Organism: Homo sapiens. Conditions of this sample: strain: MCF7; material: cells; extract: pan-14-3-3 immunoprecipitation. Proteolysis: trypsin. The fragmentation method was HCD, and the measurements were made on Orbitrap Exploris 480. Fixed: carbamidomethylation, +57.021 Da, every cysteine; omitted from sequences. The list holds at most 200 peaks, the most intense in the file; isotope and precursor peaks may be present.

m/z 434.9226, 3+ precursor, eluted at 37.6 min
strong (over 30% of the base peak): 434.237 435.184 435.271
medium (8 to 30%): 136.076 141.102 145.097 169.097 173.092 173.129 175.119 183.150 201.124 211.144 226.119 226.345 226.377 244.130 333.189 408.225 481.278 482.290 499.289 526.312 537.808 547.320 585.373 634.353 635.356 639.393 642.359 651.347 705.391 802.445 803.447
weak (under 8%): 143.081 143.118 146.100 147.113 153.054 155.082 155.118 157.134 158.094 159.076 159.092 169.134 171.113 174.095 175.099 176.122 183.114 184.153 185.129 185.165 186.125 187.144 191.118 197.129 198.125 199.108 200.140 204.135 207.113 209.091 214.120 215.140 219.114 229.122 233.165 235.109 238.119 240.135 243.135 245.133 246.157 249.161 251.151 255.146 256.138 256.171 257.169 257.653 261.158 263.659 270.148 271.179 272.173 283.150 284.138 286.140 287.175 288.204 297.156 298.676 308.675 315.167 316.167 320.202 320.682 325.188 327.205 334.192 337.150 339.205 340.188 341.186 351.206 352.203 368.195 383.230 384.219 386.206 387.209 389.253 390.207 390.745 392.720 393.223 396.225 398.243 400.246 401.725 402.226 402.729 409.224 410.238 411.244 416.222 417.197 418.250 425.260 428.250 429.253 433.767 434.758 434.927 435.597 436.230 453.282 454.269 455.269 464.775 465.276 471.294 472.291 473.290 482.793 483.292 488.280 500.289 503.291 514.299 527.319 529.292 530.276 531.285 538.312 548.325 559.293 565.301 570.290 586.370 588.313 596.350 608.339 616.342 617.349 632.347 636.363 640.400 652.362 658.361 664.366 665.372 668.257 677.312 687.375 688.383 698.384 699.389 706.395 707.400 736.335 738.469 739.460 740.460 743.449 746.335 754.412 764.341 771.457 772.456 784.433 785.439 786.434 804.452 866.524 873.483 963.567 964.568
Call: PLEPQVLHTLR 99%
Molecular formula: C59H99N17O16 | Precursor error: +0.3 ppm | Intensity explained: 18% | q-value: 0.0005 | Protein: SH2 domain-containing protein 3A (SH2D3A, Q9BRG2) | Precursor neutral mass: 1301.746 Da | Order not fixed by the main ion series: P1-L2
Fragment ions: y1 = 175.119; y2 = 288.204; y3 = 389.253; y4 = 526.312; y4²⁺ = 263.659; y5 = 639.393; y5²⁺ = 320.202; y6 = 738.469; y7 = 866.524; y8 = 963.567; y8²⁺ = 482.290; b2 = 211.144; b3 = 340.188; b5 = 565.301; b6 = 664.366; y1-NH3 = 158.094; y2-NH3 = 271.179; y3-H2O²⁺ = 186.125; y4-NH3²⁺ = 255.146; y9-H2O²⁺ = 537.808; a2 = 183.150; p³⁺ = 434.927; PQV internal = 325.188; y1 13C = 176.122; a2 13C = 184.153; y8²⁺ 13C = 482.793; y8²⁺ 13C2 = 483.292; y4 13C = 527.319; y9-H2O²⁺ 13C = 538.312; y5 13C = 640.400; b6 13C = 665.372; y8 13C = 964.568